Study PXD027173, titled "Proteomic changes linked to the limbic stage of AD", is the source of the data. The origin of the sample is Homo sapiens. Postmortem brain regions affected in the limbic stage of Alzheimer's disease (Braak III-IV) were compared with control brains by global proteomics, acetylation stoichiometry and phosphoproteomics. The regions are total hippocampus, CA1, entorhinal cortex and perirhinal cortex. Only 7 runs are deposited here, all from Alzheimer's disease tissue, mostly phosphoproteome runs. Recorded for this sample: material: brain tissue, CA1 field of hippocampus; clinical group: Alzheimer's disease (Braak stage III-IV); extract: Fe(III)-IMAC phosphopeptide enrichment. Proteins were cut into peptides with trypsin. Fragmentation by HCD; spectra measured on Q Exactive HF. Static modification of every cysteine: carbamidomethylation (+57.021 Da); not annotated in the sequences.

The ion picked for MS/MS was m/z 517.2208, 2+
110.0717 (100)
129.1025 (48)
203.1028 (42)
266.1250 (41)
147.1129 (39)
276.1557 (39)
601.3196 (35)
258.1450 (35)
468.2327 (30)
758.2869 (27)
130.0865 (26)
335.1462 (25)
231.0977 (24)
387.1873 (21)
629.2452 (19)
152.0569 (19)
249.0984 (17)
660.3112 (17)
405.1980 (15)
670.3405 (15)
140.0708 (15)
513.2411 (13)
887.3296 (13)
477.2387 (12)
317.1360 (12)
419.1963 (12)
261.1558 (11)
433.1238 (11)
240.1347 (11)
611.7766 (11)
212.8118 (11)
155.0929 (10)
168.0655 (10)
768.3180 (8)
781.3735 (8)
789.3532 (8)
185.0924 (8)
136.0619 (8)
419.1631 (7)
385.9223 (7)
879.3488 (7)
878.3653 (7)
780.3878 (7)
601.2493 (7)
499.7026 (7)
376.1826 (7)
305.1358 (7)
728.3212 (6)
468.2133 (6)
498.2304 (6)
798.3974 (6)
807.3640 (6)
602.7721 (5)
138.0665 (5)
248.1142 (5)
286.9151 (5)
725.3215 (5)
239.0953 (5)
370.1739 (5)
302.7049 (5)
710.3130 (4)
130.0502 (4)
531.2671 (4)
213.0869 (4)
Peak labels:
147.1129 → y1
276.1557 → y2
405.1980 → y3
601.3196 → y5
768.3180 → y6
266.1250 → b2
433.1238 → b3
629.2452 → b5
758.2869 → b6
887.3296 → b7
129.1025 → y1-H2O
130.0865 → y1-NH3
258.1450 → y2-H2O
387.1873 → y3-H2O
670.3405 → y6-H3PO4
798.3974 → y7-H3PO4
878.3653 → y7-H2O
879.3488 → y7-NH3
248.1142 → b2-H2O
249.0984 → b2-NH3
335.1462 → b3-H3PO4
531.2671 → b5-H3PO4
660.3112 → b6-H3PO4
789.3532 → b7-H3PO4
601.2493 → a5
468.2327 → prec-H3PO4^2
110.0717 → imm H
Matches:
* HQS[+79.9663]PVEEK: very strong
Calculated monoisotopic mass: 1032.4277 Da; Precursor mass error: -0.7 ppm; Share of listed intensity explained: 64%; From protein: Microtubule-associated protein 1A (MAP1A, P78559); Peptide ends: one end was not made by the enzyme